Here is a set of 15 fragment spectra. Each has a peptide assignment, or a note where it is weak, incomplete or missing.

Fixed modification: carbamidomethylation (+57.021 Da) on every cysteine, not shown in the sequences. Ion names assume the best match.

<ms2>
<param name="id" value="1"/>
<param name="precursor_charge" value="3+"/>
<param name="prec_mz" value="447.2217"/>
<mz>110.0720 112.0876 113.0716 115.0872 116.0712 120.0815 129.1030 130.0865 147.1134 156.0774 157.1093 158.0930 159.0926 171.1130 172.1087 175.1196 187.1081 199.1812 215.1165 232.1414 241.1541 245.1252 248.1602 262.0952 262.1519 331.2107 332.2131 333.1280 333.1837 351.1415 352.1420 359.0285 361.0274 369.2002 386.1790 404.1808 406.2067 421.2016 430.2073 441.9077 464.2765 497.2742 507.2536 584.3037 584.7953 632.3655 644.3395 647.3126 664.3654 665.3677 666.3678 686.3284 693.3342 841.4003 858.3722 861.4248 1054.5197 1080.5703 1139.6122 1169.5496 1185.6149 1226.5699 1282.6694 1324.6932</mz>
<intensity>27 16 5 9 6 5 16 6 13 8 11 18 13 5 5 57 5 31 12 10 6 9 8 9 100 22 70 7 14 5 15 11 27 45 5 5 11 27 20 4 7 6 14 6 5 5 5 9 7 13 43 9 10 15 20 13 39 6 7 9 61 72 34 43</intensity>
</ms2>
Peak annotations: no assignments
Proposed peptide: no peptide assigned

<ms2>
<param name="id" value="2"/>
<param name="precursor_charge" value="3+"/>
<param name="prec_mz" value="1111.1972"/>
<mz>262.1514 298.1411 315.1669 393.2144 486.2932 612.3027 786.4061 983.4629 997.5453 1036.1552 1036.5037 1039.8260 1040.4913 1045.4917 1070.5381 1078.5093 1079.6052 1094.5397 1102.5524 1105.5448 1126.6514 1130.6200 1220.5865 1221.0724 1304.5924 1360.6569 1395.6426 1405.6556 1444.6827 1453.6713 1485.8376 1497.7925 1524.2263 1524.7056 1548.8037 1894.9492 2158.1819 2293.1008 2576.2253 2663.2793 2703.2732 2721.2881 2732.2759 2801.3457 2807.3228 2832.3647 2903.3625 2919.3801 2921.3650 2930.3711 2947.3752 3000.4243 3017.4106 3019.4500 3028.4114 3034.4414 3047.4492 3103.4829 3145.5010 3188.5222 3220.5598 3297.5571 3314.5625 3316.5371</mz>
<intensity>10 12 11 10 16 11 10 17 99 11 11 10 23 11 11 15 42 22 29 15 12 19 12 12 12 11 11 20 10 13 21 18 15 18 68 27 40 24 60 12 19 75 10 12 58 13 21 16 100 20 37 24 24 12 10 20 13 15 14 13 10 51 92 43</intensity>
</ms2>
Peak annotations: y11 at 997.55, b9 at 1094.54, b10++ +E at 612.30, b26++ at 1444.68, p-NH3+++ at 1105.54
Proposed peptide: EAFLSRGWFEYEEGGWYRAAVGDGPGGLVR
Conf.: about even, 55%
Lower-ranked matches: other (about even, 45%)

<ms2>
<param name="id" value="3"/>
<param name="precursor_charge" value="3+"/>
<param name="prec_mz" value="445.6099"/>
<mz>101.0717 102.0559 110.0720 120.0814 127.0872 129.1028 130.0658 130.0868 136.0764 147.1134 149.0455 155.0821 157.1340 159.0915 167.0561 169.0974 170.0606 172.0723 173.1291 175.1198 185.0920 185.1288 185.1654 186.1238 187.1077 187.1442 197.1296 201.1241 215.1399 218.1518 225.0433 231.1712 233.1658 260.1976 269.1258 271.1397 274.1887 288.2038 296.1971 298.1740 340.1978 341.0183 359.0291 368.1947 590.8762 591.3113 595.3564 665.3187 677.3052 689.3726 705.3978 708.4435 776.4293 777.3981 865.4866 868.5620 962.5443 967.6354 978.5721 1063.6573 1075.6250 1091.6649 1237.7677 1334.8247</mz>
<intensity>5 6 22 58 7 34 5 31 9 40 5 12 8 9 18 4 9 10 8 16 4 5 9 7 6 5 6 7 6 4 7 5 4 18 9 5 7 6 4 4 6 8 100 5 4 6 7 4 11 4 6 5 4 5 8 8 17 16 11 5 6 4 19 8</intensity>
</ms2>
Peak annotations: no assignments
Proposed peptide: no peptide assigned

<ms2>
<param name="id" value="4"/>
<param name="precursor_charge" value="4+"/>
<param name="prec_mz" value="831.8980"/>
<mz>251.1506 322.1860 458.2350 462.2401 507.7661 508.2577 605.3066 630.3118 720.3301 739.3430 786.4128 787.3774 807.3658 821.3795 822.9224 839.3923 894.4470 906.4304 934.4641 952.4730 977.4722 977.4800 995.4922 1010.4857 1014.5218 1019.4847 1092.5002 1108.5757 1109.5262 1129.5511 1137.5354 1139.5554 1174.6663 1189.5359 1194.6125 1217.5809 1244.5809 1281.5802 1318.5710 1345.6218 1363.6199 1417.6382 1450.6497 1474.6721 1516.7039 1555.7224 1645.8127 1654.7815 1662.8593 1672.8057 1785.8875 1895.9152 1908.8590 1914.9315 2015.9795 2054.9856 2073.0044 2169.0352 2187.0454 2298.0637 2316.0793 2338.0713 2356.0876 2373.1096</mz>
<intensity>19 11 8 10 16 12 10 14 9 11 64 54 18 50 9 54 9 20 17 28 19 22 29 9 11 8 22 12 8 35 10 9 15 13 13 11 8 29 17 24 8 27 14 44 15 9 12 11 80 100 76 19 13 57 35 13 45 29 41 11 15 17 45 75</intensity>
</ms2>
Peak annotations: y6 at 786.41, y8 +ID at 1014.52, y8++ at 507.77, y9 +D at 1129.55, y10 +D at 1244.58, y11 +T at 1345.62, y12 +E at 1474.67, y13++ +V at 787.38, y14 +V at 1672.81, y15 +I at 1785.89, y16 +E at 1914.93, y17 +T at 2015.98, y18 +G at 2073.00, y19 +N at 2187.05, y20 +E at 2316.08, y21 +G at 2373.11, b2 +LH at 251.15, b3 +A at 322.19, b5 +GE at 508.26, b8 +TET at 839.39, b9 +I at 952.47, y13-H2O at 1555.72, y14-H2O at 1654.78, y18-H2O at 2054.99, y19-H2O at 2169.04, y20-H2O at 2298.06, y21-NH3 at 2356.09, b7-H2O at 720.33, b8-H2O at 821.38, b9-H2O at 934.46
Proposed peptide: LHAGETETIGENGTEIVVETDDIDHFGNRR
Conf.: almost certain, 99%
Precursor mass error: -0.8 ppm; Bonds covered: 19 of 29; Protein: DNA-directed RNA polymerase subunit beta (rpoB, A0ABY3Z409); Taxon: Streptomyces rimosus

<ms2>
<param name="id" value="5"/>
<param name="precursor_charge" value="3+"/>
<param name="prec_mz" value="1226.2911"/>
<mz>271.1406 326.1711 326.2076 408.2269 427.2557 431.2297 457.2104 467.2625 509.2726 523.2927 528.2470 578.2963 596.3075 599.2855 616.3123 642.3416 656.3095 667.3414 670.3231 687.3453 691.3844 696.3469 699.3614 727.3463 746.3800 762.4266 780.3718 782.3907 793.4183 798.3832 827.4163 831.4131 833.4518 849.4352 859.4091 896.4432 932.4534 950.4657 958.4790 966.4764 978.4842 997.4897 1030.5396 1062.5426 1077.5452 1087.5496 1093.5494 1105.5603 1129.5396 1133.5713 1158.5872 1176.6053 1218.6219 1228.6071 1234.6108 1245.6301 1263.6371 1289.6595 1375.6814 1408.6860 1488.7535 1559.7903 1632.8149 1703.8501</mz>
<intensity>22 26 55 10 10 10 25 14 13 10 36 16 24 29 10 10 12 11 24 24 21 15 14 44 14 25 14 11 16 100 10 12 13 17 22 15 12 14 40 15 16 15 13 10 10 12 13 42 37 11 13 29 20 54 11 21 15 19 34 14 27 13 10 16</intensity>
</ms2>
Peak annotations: y3 +PLP at 326.21, y4 +T at 427.26, y7 +TGG at 642.34, y9 +NA at 827.42, b3 +AAQ at 271.14, b5 +PV at 467.26, b6 +E at 596.31, b7 +M at 727.35, b8 +A at 798.38, b10 +PA at 966.48, b11 +Y at 1129.54, b12 +V at 1228.61, b13 +F at 1375.68, b14 +L at 1488.75, b15 +A at 1559.79, y6-H2O at 523.29, b6-H2O at 578.30, b8-H2O at 780.37, internal PVE at 326.17, internal PAYV at 431.23, internal PVEM at 457.21, internal PVEMA at 528.25, internal PAYVFL at 691.38
Proposed peptide: AAQPVEMAPAYVFLASQQASYITAEIVNATGGTPLP
Conf.: highly likely, 90%
Precursor mass error: +0.5 ppm; Bonds covered: 15 of 35; Protein: Oxidoreductase YghA (yghA, A0ABY3ZC41); Taxon: Streptomyces rimosus

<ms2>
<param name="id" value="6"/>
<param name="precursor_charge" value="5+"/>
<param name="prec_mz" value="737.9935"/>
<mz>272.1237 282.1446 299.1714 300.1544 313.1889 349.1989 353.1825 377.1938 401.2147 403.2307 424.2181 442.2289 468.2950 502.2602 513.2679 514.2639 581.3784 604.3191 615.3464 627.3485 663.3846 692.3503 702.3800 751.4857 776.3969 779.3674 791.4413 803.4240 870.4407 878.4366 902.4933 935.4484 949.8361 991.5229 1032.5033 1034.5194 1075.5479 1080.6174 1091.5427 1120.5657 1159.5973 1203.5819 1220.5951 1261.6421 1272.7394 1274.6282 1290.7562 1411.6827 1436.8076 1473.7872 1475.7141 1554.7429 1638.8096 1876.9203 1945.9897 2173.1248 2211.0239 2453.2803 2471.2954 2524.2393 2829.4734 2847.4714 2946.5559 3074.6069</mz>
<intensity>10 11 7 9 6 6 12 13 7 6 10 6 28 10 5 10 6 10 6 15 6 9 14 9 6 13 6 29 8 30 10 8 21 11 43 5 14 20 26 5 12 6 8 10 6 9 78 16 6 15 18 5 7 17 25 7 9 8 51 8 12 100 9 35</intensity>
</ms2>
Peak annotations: y3 +PER at 401.21, y4 +T at 502.26, y5 +L at 615.35, y6 +S at 702.38, y7 +T at 803.42, y8 +V at 902.49, y11 +GAE at 1159.60, y12 +D at 1274.63, y13 +H at 1411.68, y16 +AGV at 1638.81, y17++ +T at 870.44, y18 +H at 1876.92, y24 at 2471.30, y28 at 2847.47, y28+++ at 949.84, y29 +V at 2946.56, y29++ at 1473.79, y31 +GA at 3074.61, b3 +EAV at 300.15, b5 +AA at 442.23, b6 +A at 513.27, y5-H2O++ at 299.17, y24-H2O at 2453.28, y28-H2O at 2829.47, b3-H2O at 282.14, b4-H2O at 353.18, b5-H2O at 424.22, internal AVAA at 313.19, internal PAAH at 377.19
Proposed peptide: EAVAAAVGAVPAAHPLTAVIHTAGVHDGAEVTSLTPER
Conf.: almost certain, 99%
Precursor mass error: +2.4 ppm; Bonds covered: 19 of 37; Protein: Phenolphthiocerol synthesis polyketide synthase type I Pks15/1 (SRIMR7_01755, A0ABY3YSW9); Taxon: Streptomyces rimosus

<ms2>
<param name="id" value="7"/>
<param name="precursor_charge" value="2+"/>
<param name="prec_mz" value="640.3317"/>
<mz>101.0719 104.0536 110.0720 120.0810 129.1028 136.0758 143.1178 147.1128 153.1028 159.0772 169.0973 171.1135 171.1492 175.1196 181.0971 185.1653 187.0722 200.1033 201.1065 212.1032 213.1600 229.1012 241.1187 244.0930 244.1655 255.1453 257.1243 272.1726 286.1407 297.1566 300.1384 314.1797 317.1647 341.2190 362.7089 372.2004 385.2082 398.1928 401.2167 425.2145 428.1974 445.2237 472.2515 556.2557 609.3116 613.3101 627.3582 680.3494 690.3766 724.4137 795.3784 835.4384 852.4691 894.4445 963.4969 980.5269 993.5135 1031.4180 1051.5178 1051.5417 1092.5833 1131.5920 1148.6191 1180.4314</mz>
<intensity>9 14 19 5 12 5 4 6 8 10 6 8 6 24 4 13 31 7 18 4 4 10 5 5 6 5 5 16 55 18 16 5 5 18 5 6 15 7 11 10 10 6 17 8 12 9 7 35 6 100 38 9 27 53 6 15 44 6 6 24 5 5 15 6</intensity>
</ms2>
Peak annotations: y1 +R at 175.12, y2 +P at 272.17, y6 at 627.36, y6++ at 314.18, y7 +P at 724.41, y7++ at 362.71, y8 +Q at 852.47, y9 +Q at 980.53, y11 +PA at 1148.62, b2 +MP at 229.10, b3 +A at 300.14, b4 +Q at 428.20, b5 +Q at 556.26, y2-NH3 at 255.15, y8-NH3 at 835.44, y9-NH3 at 963.50, y11-NH3 at 1131.59, a2 at 201.11, internal GAQ at 257.12, internal PAQ at 297.16, internal PAQQ at 425.21, immonium Q at 101.07, immonium M at 104.05
Proposed peptide: MPAQQPGAQVPR
Conf.: almost certain, 99%
Precursor mass error: -1.1 ppm; Bonds covered: 8 of 11; Protein: Cytochrome bc1 complex cytochrome c subunit (qcrC, A0ABY3Z8J7); Taxon: Streptomyces rimosus

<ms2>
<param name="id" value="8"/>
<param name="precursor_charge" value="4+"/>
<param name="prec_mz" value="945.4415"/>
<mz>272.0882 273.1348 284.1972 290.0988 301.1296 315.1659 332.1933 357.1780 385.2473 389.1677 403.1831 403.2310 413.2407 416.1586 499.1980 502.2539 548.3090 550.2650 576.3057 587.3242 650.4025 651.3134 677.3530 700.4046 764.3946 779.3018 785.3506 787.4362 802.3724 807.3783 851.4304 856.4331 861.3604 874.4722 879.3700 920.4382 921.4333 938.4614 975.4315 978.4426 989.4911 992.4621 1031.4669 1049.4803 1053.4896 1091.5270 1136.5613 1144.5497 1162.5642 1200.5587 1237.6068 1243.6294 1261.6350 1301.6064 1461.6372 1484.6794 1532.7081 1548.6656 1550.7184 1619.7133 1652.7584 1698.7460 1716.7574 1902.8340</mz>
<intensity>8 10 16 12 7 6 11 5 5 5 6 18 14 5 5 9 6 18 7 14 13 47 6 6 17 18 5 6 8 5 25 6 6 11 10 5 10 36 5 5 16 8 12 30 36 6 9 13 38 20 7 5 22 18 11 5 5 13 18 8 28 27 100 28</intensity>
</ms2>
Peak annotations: y3 +QGK at 332.19, y4 +A at 403.23, y5 +M[Oxidation] at 550.27, y6 +T at 651.31, y7 +L at 764.39, y8 +S at 851.43, y9 +S at 938.46, y10 +D at 1053.49, y11 +F at 1200.56, y12 +T at 1301.61, y13 +C at 1461.64, y14 +S at 1548.67, y15 +A at 1619.71, y16 +P at 1716.76, y17 +W at 1902.83, b3 +GIL at 284.20, b4 +E at 413.24, b5 +Y at 576.31, b6 +T at 677.35, b9 +EDQ at 1049.48, b10 +I at 1162.56, b11 +V at 1261.64, b14 +SSD at 1550.72, y3-NH3 at 315.17, y7-CH4SO at 700.40, y8-CH4SO at 787.44, y10-CH4SO at 989.49, y11-CH4SO at 1136.56, y12-CH4SO at 1237.61, y14-CH4SO at 1484.68, y16-CH4SO at 1652.76, y16-H2O at 1698.75, b9-H2O at 1031.47, b10-H2O at 1144.55, b11-H2O at 1243.63, b14-H2O at 1532.71, a4 at 385.25, a5 at 548.31, internal SSD-H2O at 272.09, internal NW-CO at 273.13, internal SSD at 290.10, internal NW at 301.13, internal DQI at 357.18, internal VSSD at 389.17, internal SSDI at 403.18, internal PASC at 416.16
Proposed peptide: GILEYTEDQIVSSDIVNWPASCTFDSSLTM[Oxidation]AQGK
Conf.: almost certain, 99%
Precursor mass error: -0.5 ppm; Bonds covered: 23 of 33; Protein: Glyceraldehyde-3-phosphate dehydrogenase 2 (gap2, A0ABY3Z951); Taxon: Streptomyces rimosus

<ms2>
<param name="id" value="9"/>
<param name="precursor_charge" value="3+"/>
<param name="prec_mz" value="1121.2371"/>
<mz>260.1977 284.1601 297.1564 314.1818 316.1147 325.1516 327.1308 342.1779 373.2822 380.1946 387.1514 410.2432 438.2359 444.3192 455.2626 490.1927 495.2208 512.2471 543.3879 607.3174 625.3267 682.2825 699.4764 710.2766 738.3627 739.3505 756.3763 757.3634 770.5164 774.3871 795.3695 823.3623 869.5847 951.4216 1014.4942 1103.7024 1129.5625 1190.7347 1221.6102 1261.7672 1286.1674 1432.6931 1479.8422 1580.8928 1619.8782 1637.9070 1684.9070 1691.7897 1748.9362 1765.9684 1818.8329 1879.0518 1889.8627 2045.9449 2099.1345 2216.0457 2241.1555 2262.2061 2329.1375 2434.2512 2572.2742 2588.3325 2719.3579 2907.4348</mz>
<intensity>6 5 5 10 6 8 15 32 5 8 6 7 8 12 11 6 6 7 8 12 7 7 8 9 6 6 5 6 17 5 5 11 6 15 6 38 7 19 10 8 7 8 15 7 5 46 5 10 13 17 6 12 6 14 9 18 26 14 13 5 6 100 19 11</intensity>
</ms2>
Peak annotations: y2 +LK at 260.20, y3 +L at 373.28, y4 +A at 444.32, y5 +V at 543.39, y7 +GV at 699.48, y8 +A at 770.52, y9 +V at 869.58, y11 +PH at 1103.70, y12 +S at 1190.73, y13 +A at 1261.77, y15 +SM at 1479.84, y16 +T at 1580.89, y17 +G at 1637.91, y18 +Q at 1765.97, y19 +L at 1879.05, y21 +GY at 2099.13, y22 +Y at 2262.21, y24 +GD at 2434.25, y26 +PG at 2588.33, y27 +M at 2719.36, y29 +ST at 2907.43, b4 at 342.18, b5 +L at 455.26, b8 +STM at 774.39, y18-NH3 at 1748.94, b4-NH3 at 325.15, b5-NH3 at 438.24, b7-H2O at 625.33, b8-H2O at 756.38, b8-NH3 at 757.36, a4 at 314.18, internal PGGD at 327.13, internal PGGDY at 490.19
Proposed peptide: NGGILSTMPGGDYGYLQGTSMASPHVAGVVALLK
Conf.: almost certain, 99%
Precursor mass error: +1.4 ppm; Bonds covered: 22 of 33; Protein: Thermophilic serine proteinase (SRIMR7_31970, A0ABY3Z8Z8); Taxon: Streptomyces rimosus

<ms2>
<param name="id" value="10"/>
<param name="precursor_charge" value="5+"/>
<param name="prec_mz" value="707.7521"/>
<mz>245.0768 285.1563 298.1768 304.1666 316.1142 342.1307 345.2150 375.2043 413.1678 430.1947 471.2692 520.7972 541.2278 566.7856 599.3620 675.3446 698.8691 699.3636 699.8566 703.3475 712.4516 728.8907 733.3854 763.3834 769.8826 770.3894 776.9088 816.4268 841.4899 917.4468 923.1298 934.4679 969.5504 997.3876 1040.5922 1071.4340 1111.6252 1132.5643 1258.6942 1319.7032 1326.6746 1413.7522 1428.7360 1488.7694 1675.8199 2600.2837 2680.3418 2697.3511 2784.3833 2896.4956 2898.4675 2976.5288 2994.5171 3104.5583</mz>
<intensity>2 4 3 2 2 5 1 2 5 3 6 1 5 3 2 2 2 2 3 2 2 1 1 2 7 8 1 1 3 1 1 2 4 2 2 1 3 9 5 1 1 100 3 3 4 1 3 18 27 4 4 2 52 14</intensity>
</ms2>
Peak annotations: y8 at 733.39, y14 at 1326.67, y16++ +PD at 769.88, y17 +H at 1675.82, y19++ +SA at 917.45, y27 at 2600.28, y28 +P at 2697.35, y29 +S at 2784.38, y31 +PL at 2994.52, b3 +PDE at 342.13, b4 +A at 413.17, b5 +Q at 541.23, y28-NH3 at 2680.34, y31-H2O at 2976.53, y31-H2O++ at 1488.77, y32-H2O at 3104.56, b14-H2O++ at 699.36, b14-NH3++ at 699.86, internal DE at 245.08, internal PLS at 298.18, internal DEA at 316.11, y16++ 13C at 770.39
Proposed peptide: PDEAQPLSPGLRPGASQSAHPDRPGPADAAASGTQK
Conf.: highly likely, 90%
Precursor mass error: -0.2 ppm; Bonds covered: 11 of 35; Protein: Bifunctional (P)ppGpp synthase/hydrolase relA (relA2, A0ABY3ZFJ8); Taxon: Streptomyces rimosus

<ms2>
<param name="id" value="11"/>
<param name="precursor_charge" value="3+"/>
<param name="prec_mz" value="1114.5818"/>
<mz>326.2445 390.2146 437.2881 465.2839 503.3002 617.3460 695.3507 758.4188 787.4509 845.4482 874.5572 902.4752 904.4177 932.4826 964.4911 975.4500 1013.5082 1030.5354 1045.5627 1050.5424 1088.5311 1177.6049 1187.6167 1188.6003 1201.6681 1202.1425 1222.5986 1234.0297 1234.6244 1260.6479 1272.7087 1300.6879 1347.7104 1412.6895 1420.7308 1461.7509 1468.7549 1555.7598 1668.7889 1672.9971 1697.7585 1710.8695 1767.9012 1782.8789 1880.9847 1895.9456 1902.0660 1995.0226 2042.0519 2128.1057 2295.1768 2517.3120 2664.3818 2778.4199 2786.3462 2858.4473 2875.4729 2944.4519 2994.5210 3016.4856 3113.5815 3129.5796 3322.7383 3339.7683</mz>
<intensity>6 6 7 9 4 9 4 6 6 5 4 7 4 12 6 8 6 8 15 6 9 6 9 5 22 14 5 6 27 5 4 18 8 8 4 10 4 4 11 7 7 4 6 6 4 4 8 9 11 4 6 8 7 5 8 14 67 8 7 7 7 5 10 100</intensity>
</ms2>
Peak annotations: y3 +GWK at 390.21, y4 +L at 503.30, y5 +N at 617.35, y7 +AV at 787.45, y8 +D at 902.48, y9 +Q at 1030.54, y10 +F at 1177.60, y11 +G at 1234.62, y12 +L at 1347.71, y13 +N at 1461.75, y20 at 2042.05, y29 at 3016.49, y30 +L at 3129.58, b3 +VLL at 326.24, b10 at 1050.54, b12 +HL at 1300.69, b17 at 1710.87, b18 +G at 1767.90, b19 +L at 1880.98, b20 +N at 1995.02, y9-NH3 at 1013.51, y19-NH3++ at 964.49, b19-NH3++ at 932.48, b21-H2O++ at 1045.56, b23-NH3 at 2295.18
Proposed peptide: VLLAGDACHIHLPAGGQGLNLGFQDAVNLGWK
Conf.: almost certain, 99%
Precursor mass error: +2.9 ppm; Bonds covered: 16 of 31; Protein: Pentachlorophenol 4-monooxygenase (pcpB4, A0ABY3YST9); Taxon: Streptomyces rimosus

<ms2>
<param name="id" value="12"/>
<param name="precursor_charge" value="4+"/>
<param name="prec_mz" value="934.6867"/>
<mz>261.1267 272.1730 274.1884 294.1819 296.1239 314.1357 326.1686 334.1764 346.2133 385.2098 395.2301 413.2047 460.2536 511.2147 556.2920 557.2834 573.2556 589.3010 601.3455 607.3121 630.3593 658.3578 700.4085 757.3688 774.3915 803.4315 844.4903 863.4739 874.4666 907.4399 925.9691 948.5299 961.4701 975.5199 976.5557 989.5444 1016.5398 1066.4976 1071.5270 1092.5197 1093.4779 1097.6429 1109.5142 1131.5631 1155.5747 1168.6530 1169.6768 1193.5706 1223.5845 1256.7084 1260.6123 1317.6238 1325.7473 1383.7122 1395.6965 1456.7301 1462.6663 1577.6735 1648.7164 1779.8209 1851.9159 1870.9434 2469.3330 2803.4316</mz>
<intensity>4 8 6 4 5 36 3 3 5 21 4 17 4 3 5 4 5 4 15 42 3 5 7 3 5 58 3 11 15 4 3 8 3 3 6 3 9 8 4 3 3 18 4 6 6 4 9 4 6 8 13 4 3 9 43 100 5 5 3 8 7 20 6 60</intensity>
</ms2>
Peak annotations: y2 +FK at 294.18, y3 +T at 395.23, y5 +PD at 607.31, y7 +PV at 803.43, y8 +A at 874.47, y9 +T at 975.52, b5 at 573.26, b7 +LA at 757.37, y5-H2O at 589.30
Proposed peptide: LSENELADSFADTDRNPPVFDPDTNTAPVPDTFK
Conf.: about even, 60%
Lower-ranked matches: other (about even, 40%)

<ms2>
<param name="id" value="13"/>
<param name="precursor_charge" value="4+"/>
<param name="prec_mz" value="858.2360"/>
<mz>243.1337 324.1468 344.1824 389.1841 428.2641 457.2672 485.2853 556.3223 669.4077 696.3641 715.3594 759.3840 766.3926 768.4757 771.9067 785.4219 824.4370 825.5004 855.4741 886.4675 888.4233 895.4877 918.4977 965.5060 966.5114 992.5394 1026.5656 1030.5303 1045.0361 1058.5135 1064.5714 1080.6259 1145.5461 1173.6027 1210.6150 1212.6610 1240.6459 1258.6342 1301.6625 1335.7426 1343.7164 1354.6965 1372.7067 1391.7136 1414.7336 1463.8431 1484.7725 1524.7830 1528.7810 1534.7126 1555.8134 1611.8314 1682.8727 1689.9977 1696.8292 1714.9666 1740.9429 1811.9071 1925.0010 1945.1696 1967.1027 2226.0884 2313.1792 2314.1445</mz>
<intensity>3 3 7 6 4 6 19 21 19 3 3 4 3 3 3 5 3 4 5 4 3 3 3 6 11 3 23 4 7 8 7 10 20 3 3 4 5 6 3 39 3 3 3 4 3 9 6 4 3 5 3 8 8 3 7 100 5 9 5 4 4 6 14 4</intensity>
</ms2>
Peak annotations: y4 at 428.26, y5 +G at 485.29, y6 +A at 556.32, y7 +I at 669.41, y8 +V at 768.48, y9 +G at 825.50, y12 +PGT at 1080.63, y15 +PAS at 1335.74, y16 +K at 1463.84, y18 +LL at 1690.00, y21 +GVV at 1945.17, b13 at 1343.72, b14 +A at 1414.73, b16++ +AG at 771.91, b18 +VV at 1740.94, b20 +LL at 1967.10, b16-H2O at 1524.78, b19-H2O++ at 918.50
Proposed peptide: IAGTIPHPIQGEEAAGVVLLKPASPGTGVIAGGPVR
Conf.: highly likely, 90%
Precursor mass error: +0.2 ppm; Bonds covered: 14 of 35; Protein: Small ribosomal subunit protein uS5 (rpsE, A0ABY3Z435); Taxon: Streptomyces rimosus

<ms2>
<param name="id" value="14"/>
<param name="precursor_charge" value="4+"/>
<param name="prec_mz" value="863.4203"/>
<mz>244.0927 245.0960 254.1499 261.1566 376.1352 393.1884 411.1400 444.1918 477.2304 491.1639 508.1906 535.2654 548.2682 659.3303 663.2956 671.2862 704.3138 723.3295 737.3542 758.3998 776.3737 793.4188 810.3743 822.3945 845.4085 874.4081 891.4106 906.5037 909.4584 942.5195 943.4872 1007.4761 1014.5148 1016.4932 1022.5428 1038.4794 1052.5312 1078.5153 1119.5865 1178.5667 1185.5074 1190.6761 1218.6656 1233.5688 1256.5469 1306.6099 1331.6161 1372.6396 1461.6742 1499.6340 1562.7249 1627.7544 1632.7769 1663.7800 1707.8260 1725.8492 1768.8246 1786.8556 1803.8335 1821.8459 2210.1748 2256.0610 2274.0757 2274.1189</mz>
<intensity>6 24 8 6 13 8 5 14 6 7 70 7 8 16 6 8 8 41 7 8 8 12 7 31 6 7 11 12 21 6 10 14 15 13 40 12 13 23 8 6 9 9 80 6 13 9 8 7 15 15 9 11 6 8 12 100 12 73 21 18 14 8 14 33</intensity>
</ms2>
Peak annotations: y5 at 535.27, y7 +GM at 723.33, y8 +V at 822.39, y10 +NA at 1007.48, y11 +A at 1078.52, b4 at 393.19, b12 at 1233.57, b14 +VE at 1461.67, b15 +T at 1562.72, b16 +T at 1663.78, b18 +TG at 1821.85, b20++ +PL at 1016.49, b23 +GQG at 2274.08, y7-CH4SO at 659.33, y8-CH4SO at 758.40, y11-CH4SO at 1014.51, b18-H2O at 1803.83, b23-H2O at 2256.06, b24-NH3++ at 1178.57, b27-NH3++ at 1306.61
Proposed peptide: TPGHPEYGHTVGVETTTGPLGQGVANAVGMAM[Oxidation]AAR
Conf.: highly likely, 85%
Lower-ranked matches: other (less likely, 15%)
Precursor mass error: +1.9 ppm; Bonds covered: 13 of 34; Protein: Transketolase (tkt, A0ABY3Z9W4); Taxon: Streptomyces rimosus

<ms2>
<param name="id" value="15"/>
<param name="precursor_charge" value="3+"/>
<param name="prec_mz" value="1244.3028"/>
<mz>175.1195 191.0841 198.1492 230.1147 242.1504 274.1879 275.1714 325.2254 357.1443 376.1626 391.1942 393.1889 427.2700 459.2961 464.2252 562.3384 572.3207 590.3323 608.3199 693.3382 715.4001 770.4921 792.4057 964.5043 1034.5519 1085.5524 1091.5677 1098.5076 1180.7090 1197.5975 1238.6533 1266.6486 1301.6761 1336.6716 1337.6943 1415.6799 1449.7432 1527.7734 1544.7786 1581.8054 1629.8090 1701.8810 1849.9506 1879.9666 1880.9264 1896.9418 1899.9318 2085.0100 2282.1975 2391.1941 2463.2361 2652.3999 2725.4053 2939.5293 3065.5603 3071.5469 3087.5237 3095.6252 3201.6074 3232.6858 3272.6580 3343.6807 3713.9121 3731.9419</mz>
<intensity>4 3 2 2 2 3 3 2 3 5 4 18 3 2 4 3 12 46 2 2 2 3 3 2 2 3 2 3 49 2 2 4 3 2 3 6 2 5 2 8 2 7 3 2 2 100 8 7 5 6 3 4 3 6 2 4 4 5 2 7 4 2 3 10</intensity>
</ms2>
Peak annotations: y3 +GAK at 275.17, y5 +AL at 459.30, y24 at 2282.20, y28 at 2725.41, y30 +TL at 2939.53, y32 +GV at 3095.63, y33 +H at 3232.69, b2 +IQ at 242.15, b6 at 693.34, b7 +V at 792.41, b13 at 1449.74, b19++ at 964.50, b30++ at 1544.78, b31 +I at 3201.61, b32 +A at 3272.66, b33 +A at 3343.68, p-NH3+++ at 1238.65
Proposed peptide: IQEQHGVTLSQLDIGGGHGVAYRPGEAAMDIAALGAK
Conf.: highly likely, 90%
Precursor mass error: -0.8 ppm; Bonds covered: 13 of 36; Protein: Diaminopimelate decarboxylase (lysA2, A0ABY3Z1W7); Taxon: Streptomyces rimosus

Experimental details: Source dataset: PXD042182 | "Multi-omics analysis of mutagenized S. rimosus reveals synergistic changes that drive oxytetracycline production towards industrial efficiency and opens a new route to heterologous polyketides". This one is from Streptomyces rimosus subsp. rimosus. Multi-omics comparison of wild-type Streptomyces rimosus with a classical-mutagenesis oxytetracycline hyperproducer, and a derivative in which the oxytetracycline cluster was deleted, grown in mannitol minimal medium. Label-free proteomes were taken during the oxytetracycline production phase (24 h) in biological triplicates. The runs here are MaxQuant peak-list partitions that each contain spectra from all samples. Digestion was done with trypsin. Measured on Q Exactive HF. Peaks come from MaxQuant's processed lists, in which most multiply charged fragments are given as 1+.